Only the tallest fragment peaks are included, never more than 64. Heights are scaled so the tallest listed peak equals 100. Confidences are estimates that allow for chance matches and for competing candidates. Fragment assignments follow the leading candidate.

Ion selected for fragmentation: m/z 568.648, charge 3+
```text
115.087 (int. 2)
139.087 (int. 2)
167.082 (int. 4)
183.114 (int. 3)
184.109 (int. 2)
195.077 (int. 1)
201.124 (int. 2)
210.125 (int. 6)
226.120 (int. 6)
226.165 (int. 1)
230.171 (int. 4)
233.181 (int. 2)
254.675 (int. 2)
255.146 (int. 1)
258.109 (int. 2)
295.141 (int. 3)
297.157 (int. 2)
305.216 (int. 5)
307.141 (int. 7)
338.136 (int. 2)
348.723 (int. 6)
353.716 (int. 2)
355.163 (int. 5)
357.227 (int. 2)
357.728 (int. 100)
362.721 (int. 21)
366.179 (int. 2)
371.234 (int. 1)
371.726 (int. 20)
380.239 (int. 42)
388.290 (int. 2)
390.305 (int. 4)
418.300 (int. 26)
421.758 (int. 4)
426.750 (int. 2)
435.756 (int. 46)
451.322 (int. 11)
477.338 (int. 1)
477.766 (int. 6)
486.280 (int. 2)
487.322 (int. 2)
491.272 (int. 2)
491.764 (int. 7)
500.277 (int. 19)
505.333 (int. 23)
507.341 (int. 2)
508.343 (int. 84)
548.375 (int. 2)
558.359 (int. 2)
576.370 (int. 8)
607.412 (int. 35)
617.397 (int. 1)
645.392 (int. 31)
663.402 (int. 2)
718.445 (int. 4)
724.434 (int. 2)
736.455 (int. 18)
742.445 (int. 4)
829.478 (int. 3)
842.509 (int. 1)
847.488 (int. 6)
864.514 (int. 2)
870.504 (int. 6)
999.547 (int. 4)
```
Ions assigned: 451.32 (y1) | 226.17 (y1(2+)) | 508.34 (y2) | 254.68 (y2(2+)) | 607.41 (y3) | 736.46 (y4) | 864.51 (y5) | 418.30 (b1) | 505.33 (b2) | 576.37 (b3) | 718.45 (y4-18) | 847.49 (y5-17) | 487.32 (b2-18) | 558.36 (b3-18) | 645.39 (b4-98) | 742.45 (b5-98) | 870.50 (b6-98) | 999.55 (b7-98) | 390.31 (a1) | 477.34 (a2) | 548.38 (a3) | 226.12 (int PQ) | 258.11 (int QE) | 355.16 (int PQE) | 305.22 (cleaved tag)
First choice: (+304.21)-LSAS(+79.97)PQEVGK(+304.21)
Probability correct: 99%
Theoretical neutral mass: 1702.9152 Da
Source protein: Reticulon-4 (Rtn4, Q99P72)
Location: 765-774
Organism: Mus musculus
Observed mass: 1702.922 Da
Residues the ladder does not order: S4-P5

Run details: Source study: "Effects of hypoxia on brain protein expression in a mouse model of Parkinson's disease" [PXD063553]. Material from Mus musculus was analysed. Sample details: strain: C57BL/6J; material: substantia nigra; extract: phosphopeptide enrichment (Fe-NTA); method: TMTpro multiplex, Orbitrap LC-MS/MS; mixed conditions: alpha-synuclein monomer or preformed fibril injection, normoxia (21% oxygen) or hypoxia (11% oxygen). Proteins were proteolysed with trypsin. Precursor fragmentation: HCD.